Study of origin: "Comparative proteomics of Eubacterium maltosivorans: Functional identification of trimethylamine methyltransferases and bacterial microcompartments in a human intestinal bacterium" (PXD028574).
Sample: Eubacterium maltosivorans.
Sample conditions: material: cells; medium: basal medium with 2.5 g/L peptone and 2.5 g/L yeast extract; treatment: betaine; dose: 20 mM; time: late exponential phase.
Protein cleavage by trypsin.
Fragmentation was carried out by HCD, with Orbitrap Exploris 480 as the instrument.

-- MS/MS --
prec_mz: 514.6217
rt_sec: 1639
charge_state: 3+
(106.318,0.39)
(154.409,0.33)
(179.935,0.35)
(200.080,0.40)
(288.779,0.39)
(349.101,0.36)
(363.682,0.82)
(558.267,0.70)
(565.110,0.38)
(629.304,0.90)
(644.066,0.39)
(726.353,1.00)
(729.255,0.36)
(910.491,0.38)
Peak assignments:
726.353 y6
629.304 y5
363.682 y6++
558.267 y4
Rank 1: YKGLILGAPAYYGR (low, 60%)
Neutral mass: 1540.843 Da